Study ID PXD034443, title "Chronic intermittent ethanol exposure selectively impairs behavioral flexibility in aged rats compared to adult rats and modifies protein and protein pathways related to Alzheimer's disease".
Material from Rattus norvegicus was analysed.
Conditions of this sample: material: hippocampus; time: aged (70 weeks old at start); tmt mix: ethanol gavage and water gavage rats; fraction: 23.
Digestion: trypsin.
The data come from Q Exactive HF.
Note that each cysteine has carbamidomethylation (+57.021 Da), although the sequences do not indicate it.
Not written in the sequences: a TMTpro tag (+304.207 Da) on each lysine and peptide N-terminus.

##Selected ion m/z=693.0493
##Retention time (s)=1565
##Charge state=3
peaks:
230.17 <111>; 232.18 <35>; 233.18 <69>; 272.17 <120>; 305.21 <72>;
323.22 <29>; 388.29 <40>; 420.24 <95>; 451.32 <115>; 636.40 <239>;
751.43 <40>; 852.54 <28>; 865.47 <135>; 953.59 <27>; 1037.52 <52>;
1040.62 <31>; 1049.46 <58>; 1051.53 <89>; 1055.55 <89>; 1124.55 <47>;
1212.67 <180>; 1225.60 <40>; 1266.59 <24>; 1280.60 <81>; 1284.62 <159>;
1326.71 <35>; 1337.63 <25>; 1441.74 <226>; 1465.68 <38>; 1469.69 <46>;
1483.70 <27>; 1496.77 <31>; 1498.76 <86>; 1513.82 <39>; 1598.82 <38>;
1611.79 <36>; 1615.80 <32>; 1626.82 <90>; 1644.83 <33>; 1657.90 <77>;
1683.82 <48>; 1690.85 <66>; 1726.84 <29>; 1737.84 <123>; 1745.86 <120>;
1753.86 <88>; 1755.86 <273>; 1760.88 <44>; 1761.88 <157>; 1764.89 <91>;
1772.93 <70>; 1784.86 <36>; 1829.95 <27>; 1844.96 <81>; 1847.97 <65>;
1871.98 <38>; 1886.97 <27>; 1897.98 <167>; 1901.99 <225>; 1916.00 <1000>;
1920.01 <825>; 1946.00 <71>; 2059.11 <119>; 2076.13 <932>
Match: DKTSGDNDGQK
Conf.: very high, 99%
Modified residues: only the fixed ones
Formula: C68[13C]21H148N18[15N]6O31
Monoisotopic mass: 2076.1269 Da
Matched intensity: 22%
Backbone bonds with an ion: 9 of 10
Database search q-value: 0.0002
From protein: Calmodulin regulator protein PCP4 (Pcp4, P63055)
Observed mass: 2076.126 Da
What each peak is: 305.21 tag ion, 420.24 b1, 451.32 y1, 636.40 y3, 751.43 y4, 852.54 b2, 865.47 y5, 953.59 b3, 1037.52 y7, 1040.62 b4, 1124.55 y8, 1212.67 b6, 1225.60 y9, 1326.71 b7, 1441.74 b8, 1498.76 b9, 1598.82 a10, 1626.82 b10, 1657.90 y10